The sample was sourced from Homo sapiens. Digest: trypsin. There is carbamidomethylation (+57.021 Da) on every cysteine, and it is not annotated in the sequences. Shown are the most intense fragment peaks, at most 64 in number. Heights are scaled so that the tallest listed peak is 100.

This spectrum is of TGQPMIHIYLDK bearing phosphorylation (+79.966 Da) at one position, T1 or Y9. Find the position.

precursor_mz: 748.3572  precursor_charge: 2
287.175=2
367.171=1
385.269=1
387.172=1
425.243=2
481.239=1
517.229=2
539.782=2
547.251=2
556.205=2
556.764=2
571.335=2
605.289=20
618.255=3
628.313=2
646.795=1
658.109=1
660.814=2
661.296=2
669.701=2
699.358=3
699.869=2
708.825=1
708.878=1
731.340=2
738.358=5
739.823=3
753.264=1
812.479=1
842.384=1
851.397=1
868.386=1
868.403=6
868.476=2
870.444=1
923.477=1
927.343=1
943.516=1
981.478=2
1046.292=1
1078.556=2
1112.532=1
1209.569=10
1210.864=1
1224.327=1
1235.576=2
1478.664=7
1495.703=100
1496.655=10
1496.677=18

Modification at Y9 explains y9++ at 605.289, y6 at 868.403 and y9 at 1209.569; modification at T1 does not. The modified residue is Y9: TGQPMIHIY[+79.9663]LDK.

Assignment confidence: 99%
Peak annotations: {"precursor": 1495.703, "y9++": 605.289, "y9": 1209.569, "y6": 868.403, "precursor-H3PO4++": 699.358, "y4": 618.255, "y8++": 556.764, "y10-NH3++": 660.814, "y7": 981.478, "b6": 628.313, "y5": 731.340, "y8": 1112.532}